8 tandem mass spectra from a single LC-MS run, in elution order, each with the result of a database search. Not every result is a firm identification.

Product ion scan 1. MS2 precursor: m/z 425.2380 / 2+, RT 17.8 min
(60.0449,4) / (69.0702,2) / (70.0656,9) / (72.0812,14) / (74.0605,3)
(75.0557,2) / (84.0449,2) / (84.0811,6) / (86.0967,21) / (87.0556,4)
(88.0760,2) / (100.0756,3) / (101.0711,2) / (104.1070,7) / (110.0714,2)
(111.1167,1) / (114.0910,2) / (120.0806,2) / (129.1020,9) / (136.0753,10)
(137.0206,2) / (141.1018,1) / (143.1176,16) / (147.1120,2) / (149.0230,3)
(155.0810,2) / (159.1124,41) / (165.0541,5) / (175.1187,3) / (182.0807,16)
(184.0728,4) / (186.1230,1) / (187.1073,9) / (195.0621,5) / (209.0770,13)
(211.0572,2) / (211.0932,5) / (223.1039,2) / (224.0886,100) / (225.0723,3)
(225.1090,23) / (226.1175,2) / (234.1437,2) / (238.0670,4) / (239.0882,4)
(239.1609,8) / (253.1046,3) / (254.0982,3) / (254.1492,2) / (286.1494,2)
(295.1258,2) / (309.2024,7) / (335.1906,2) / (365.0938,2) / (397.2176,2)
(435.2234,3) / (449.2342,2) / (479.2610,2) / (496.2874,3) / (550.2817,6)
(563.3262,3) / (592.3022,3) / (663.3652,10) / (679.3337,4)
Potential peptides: {"SVITNTSK": 0.90}
Interpreted peaks: 147.1120 y1 | 234.1437 y2 | 335.1906 y3 | 449.2342 y4 | 550.2817 y5 | 663.3652 y6 | 187.1073 b2 | 129.1020 y1-18 | 60.0449 a1 | 159.1124 a2 | 72.0812 imm(V) | 74.0605 imm(T) | 84.0811 imm(K-17) | 86.0967 imm(L/I) | 87.0556 imm(N)

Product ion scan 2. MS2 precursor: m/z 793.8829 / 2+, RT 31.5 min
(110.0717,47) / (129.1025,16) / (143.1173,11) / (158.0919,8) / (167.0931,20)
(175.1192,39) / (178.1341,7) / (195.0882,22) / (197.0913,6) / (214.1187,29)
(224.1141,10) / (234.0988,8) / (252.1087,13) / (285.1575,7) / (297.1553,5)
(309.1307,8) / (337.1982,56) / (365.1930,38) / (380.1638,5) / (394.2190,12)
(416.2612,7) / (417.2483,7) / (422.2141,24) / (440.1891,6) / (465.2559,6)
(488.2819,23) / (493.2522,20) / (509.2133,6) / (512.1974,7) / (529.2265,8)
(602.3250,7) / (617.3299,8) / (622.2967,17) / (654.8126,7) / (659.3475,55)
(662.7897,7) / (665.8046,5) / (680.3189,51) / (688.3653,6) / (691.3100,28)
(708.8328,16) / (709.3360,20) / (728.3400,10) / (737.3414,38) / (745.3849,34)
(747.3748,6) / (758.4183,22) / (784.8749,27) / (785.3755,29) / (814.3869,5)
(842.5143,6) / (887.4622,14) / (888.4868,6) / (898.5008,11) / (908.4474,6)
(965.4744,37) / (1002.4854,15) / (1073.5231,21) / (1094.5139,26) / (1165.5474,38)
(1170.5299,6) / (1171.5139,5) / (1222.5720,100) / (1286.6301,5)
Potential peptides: no confident match

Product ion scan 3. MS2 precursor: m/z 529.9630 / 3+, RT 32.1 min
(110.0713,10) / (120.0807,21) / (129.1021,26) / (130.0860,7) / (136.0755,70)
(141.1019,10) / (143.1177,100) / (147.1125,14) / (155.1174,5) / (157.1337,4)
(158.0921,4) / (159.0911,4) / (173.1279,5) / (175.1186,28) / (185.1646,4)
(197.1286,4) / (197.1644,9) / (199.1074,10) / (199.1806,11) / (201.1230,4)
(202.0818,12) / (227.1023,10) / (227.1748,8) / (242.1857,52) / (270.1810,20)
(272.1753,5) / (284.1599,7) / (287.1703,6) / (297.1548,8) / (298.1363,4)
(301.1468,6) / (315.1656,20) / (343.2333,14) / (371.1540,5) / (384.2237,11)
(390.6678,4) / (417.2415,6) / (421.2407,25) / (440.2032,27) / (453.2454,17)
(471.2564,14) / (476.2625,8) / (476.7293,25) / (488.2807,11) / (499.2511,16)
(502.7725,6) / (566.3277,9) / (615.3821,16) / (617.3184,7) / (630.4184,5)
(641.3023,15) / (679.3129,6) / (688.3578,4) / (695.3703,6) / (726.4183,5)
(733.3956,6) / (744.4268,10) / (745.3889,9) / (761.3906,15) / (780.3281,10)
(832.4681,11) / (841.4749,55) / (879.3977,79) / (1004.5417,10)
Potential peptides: {"(cam)-LVNSLYPEGSKPVK": 0.70, "none of these": 0.30}
Interpreted peaks: 147.1125 y1 | 343.2333 y3 | 615.3821 y6 | 744.4268 y7 | 841.4749 y8 | 421.2407 y8^2 | 1004.5417 y9 | 502.7725 y9^2 | 270.1810 b2 | 384.2237 b3 | 471.2564 b4 | 129.1021 y1-18 | 130.0860 y1-17 | 726.4183 y7-18 | 453.2454 b4-18 | 566.3277 b5-18 | 143.1177 a1 | 242.1857 a2 | 173.1279 internal SL-28 | 197.1286 internal PV | 199.1074 internal PE-28 | 201.1230 internal SL | 202.0818 internal NS | 227.1023 internal PE | 297.1548 internal NSL-18 | 315.1656 internal NSL | 371.1540 internal PEGS | 499.2511 internal PEGSK | 136.0755 imm(Y)

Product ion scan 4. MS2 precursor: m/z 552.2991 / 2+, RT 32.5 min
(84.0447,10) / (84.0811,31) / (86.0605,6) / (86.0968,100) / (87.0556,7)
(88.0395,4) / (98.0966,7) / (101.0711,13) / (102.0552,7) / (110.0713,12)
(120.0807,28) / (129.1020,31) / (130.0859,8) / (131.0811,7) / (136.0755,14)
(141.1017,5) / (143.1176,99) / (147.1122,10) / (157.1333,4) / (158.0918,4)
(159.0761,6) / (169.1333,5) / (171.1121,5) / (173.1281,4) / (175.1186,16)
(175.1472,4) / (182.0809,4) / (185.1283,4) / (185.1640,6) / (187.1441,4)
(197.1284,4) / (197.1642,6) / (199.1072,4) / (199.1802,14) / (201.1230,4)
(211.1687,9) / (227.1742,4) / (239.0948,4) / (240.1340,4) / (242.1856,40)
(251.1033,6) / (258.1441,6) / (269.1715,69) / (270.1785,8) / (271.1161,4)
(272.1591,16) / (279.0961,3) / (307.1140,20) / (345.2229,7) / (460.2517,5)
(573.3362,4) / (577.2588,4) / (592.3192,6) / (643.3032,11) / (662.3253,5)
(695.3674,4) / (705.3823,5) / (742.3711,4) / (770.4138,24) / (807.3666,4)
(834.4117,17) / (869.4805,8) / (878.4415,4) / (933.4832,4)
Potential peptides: {"(cam)-LVNM(ox)LDAVR": 0.70, "none of these": 0.30}
Interpreted peaks: 175.1186 y1 | 345.2229 y3 | 460.2517 y4 | 573.3362 y5 | 834.4117 y7 | 933.4832 y8 | 171.1121 b1 | 270.1785 b2 | 158.0918 y1-17 | 770.4138 y7-64 | 869.4805 y8-64 | 695.3674 b6-64 | 143.1176 a1 | 242.1856 a2 | 86.0968 imm(L/I) | 87.0556 imm(N) | 88.0395 imm(D)

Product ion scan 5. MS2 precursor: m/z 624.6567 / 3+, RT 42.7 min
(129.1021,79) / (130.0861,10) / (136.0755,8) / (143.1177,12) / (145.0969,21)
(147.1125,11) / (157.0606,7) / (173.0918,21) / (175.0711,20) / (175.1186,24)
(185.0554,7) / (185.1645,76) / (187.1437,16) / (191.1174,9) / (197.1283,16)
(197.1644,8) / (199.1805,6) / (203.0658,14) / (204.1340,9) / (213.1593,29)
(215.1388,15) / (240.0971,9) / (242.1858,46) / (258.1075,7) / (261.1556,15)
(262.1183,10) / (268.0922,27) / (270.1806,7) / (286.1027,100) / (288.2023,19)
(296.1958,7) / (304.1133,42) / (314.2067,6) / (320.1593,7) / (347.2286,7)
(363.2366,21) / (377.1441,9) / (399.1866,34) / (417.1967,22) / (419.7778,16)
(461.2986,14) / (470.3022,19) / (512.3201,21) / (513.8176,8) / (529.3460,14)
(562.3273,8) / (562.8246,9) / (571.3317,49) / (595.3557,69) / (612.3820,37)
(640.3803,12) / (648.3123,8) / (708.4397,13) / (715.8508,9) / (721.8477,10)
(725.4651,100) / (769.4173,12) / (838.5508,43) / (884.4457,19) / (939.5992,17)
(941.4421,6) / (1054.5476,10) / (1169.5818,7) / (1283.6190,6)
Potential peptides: none found

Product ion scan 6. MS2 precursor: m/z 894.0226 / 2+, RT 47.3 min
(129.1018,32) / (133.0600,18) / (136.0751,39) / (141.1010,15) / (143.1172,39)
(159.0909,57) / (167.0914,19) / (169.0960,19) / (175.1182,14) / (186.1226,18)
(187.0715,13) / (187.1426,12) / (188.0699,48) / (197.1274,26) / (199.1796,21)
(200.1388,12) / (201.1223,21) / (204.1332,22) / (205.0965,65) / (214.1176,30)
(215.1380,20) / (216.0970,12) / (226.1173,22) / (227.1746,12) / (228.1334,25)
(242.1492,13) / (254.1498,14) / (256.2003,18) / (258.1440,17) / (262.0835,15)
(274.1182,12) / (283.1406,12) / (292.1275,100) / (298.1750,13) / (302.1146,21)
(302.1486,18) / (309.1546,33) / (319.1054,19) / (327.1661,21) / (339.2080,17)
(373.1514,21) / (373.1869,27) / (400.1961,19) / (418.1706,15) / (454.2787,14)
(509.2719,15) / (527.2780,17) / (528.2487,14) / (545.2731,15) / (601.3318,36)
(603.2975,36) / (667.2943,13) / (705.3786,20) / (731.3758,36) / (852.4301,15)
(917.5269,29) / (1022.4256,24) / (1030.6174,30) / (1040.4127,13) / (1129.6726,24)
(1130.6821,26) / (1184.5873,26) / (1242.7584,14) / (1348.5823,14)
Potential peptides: {"LLGNM(ox)IVIVLGH(cam)HLGK": 0.70, "none of these": 0.30}
Interpreted peaks: 204.1332 y2 | 454.2787 y4 | 705.3786 y6 | 917.5269 y8 | 1030.6174 y9 | 1129.6726 y10 | 1242.7584 y11 | 227.1746 b2 | 545.2731 b5 | 129.1018 y1-18 | 186.1226 y2-18 | 528.2487 b5-17 | 199.1796 a2 | 256.2003 a3 | 1130.6821 y10 iso1

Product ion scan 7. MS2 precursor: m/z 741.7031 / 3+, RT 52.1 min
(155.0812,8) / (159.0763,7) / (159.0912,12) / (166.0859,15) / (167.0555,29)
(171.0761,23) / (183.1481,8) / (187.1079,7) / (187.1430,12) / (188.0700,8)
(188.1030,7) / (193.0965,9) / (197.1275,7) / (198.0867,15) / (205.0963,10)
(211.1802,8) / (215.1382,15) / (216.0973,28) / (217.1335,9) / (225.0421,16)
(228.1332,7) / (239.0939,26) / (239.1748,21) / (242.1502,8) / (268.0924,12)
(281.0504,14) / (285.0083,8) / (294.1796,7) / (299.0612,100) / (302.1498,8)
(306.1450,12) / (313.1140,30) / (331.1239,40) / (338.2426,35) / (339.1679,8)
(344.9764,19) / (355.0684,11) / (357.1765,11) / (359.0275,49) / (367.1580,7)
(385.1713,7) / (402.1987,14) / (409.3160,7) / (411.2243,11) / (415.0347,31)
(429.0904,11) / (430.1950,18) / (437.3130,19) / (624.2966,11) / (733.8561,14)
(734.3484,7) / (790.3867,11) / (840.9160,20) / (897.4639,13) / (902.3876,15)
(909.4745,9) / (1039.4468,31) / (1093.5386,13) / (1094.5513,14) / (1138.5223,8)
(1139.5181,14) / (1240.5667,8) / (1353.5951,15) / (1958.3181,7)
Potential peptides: {"(cam)-GTDVITLLNTVHYDSDQFK": 0.70, "none of these": 0.30}
Interpreted peaks: 294.1796 y2 | 624.2966 y5 | 902.3876 y7 | 1039.4468 y8 | 1138.5223 y9 | 1353.5951 y11 | 733.8561 y12^2 | 790.3867 y13^2 | 840.9160 y14^2 | 897.4639 y15^2 | 216.0973 b2 | 331.1239 b3 | 430.1950 b4 | 198.0867 b2-18 | 313.1140 b3-18 | 188.1030 a2 | 402.1987 a4

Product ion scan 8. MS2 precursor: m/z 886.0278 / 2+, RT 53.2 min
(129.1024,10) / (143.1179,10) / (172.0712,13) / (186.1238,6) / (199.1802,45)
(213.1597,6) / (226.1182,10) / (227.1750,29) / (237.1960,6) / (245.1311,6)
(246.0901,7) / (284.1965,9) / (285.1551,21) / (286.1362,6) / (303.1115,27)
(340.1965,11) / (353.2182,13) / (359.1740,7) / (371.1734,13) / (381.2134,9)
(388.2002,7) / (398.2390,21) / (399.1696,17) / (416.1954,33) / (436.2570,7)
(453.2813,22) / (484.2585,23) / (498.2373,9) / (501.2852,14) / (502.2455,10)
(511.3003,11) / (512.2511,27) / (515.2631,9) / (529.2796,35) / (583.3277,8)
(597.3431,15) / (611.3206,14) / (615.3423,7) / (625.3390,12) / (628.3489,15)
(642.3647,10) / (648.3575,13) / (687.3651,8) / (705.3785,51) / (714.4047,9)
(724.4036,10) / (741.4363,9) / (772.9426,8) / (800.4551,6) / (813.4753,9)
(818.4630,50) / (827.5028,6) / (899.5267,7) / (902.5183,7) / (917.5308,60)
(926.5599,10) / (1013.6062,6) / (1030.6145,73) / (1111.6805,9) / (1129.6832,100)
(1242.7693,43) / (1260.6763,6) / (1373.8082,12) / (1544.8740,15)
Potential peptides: {"LLGNMIVIVLGHH(cam)LGK": 0.70, "none of these": 0.30}
Interpreted peaks: 511.3003 y4 | 648.3575 y5 | 705.3785 y6 | 818.4630 y7 | 917.5308 y8 | 1030.6145 y9 | 1129.6832 y10 | 1242.7693 y11 | 1373.8082 y12 | 1544.8740 y14 | 772.9426 y14^2 | 227.1750 b2 | 284.1965 b3 | 398.2390 b4 | 529.2796 b5 | 642.3647 b6 | 741.4363 b7 | 129.1024 y1-18 | 186.1238 y2-18 | 381.2134 b4-17 | 512.2511 b5-17 | 625.3390 b6-17 | 724.4036 b7-17 | 199.1802 a2 | 501.2852 a5 | 172.0712 internal GN | 213.1597 internal IV | 245.1311 internal MI | 246.0901 internal NM | 285.1551 internal LGN | 303.1115 internal GNM | 359.1740 internal NMI | 416.1954 internal LGNM

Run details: Recorded for this sample: material: lung. Peptides were produced with trypsin as the protease. The fragments were produced by HCD.